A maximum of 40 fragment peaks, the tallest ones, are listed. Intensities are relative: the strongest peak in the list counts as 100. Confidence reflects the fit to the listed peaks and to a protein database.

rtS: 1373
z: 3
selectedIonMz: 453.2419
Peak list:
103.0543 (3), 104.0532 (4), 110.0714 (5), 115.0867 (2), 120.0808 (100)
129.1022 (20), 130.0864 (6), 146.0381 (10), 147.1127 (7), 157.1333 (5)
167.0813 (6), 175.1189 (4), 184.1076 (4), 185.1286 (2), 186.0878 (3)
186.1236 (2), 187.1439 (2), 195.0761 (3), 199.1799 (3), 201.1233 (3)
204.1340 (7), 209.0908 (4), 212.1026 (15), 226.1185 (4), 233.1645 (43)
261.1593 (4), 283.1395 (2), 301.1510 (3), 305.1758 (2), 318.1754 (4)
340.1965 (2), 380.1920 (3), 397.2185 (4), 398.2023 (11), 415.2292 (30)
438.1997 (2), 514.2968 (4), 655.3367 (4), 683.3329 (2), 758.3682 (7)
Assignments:
* 120.0808 = imm F
* 129.1022 = y1-H2O
* 130.0864 = y1-NH3
* 147.1127 = y1
* 184.1076 = internal-PN-CO
* 186.1236 = y2-H2O
* 204.1340 = y2
* 212.1026 = internal-PN
* 233.1645 = a2
* 261.1593 = b2
* 301.1510 = y3-NH3
* 318.1754 = y3
* 340.1965 = internal-PNK
* 397.2185 = y4-H2O
* 398.2023 = y4-NH3
* 415.2292 = y4
* 514.2968 = y5
* 683.3329 = internal-PNKDEV
* 758.3682 = y7
Suggested sequence: FLPNKDEVPNGK
Confidence in the match: 0.99
Modifications: none | Mass error: +0.1 ppm | Bonds covered: 7 of 11 | Organism: Priestia megaterium | Order not fixed by the main ion series: F1-L2, P3-K5, D6-E7

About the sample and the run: The sample derives from Priestia megaterium NBRC 15308 = ATCC 14581. Proteomic analysis of Priestia megaterium cells on a Q Exactive mass spectrometer. Recorded for this sample: strain: NBRC 15308 (ATCC 14581). The protein sample was treated with trypsin for digestion. Recorded on Q Exactive.